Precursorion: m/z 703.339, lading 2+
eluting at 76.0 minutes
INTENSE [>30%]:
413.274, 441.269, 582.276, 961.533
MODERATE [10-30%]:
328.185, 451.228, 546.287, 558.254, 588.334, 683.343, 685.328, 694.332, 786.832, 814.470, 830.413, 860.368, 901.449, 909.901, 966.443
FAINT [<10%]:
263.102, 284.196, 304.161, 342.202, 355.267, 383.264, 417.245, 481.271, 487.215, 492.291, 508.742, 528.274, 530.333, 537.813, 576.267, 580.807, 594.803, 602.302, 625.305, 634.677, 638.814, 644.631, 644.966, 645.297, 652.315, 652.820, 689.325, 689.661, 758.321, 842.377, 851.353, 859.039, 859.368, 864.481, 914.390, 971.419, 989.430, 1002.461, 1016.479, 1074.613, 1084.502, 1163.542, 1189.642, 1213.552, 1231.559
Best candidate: EIFN[+0.9840]AFHELER (prob. 99%)
Formula: C64H92N16O20
Calculated mass: 1404.6674 Da
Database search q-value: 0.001
Labelled peaks:
| m/z | ion |
|---|---|
| 304.161 | y2 |
| 417.245 | y3 |
| 546.287 | y4 |
| 683.343 | y5 |
| 830.413 | y6 |
| 901.449 | y7 |
| 451.228 | y7++ |
| 1016.479 | y8 |
| 508.742 | y8++ |
| 1163.542 | y9 |
| 582.276 | y9++ |
| 638.814 | y10++ |
| 576.267 | b5 |
| 989.430 | b8 |
| 1231.559 | b10 |
| 528.274 | y4-H2O |
| 487.215 | b4-H2O |
| 558.254 | b5-H2O |
| 842.377 | b7-H2O |
| 971.419 | b8-H2O |
| 1084.502 | b9-H2O |
| 1213.552 | b10-H2O |
| 694.332 | parent-H2O++ |

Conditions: Proteins were proteolysed with trypsin. MS/MS on LTQ Orbitrap Velos, fragmentation by CID.